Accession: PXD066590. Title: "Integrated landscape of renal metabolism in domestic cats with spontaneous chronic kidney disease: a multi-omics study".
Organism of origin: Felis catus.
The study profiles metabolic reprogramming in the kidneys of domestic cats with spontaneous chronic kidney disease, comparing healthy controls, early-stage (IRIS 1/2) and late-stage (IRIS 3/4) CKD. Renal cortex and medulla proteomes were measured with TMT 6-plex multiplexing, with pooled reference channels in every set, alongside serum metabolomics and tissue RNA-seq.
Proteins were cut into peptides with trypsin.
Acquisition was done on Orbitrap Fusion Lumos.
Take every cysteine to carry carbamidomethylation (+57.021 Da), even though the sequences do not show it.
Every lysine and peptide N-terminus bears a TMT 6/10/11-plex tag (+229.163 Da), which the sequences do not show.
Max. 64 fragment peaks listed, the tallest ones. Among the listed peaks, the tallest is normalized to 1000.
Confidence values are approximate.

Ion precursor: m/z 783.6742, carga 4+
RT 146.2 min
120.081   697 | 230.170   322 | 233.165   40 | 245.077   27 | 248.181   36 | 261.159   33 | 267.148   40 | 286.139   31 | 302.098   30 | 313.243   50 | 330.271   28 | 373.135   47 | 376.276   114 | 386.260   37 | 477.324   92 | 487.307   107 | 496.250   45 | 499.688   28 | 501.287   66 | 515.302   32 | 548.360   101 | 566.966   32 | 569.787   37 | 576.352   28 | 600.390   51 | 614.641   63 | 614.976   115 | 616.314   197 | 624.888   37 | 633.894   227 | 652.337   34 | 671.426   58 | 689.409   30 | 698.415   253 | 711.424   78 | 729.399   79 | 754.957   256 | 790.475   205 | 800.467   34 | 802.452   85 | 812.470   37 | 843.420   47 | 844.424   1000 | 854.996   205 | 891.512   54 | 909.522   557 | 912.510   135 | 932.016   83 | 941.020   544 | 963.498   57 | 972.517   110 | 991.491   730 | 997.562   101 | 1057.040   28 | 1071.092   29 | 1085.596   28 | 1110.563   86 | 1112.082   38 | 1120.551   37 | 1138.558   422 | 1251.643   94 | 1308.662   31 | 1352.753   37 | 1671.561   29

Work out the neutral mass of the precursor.
The neutral mass is 3130.668 Da, from (m/z − 1.00728) × 4.

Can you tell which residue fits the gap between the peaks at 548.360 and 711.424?
Subtraction gives 163.064, which matches the residue mass of tyrosine (Y) (163.063).

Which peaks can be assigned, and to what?
mz,ion
376.276,y1+
477.324,y2+
548.360,y3+
711.424,y4+
812.470,y5+
909.522,y6+
633.894,y7++
698.415,y8++
754.957,y9++
790.475,y10++
854.996,y11++
912.510,y12++
941.020,y13++
997.562,y14++
1071.092,y15++
386.260,b2+
501.287,b3+
616.314,b4+
729.399,b5+
844.424,b6+
991.491,b7+
1138.558,b8+
1251.643,b9+
1308.662,b10+
1112.082,b16++
891.512,y6-H2O+
624.888,y7-H2O++
689.409,y8-H2O++
932.016,y13-H2O++
1120.551,b8-H2O+
963.498,a7+
1110.563,a8+
233.165,int(FI-CO)
245.077,int(DE)
261.159,int(FI)
286.139,int(IGD)
302.098,int(GDE)
373.135,int(GDEA)
487.307,int(EK)
600.390,int(IEK)
671.426,int(AIEK)
120.081,imm F
230.170,intact tag

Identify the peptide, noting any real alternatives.
GVDDLDFFIGDEAIEKPTYATK
Chance of being right: 99%

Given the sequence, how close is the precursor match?
The computed m/z is 783.6743; the error is therefore -0.2 ppm.

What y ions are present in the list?
y1, y2, y3, y4, y5, y6, y7, y8, y9, y10, y11, y12, y13, y14 and y15.

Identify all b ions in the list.
b2, b3, b4, b5, b6, b7, b8, b9, b10 and b16.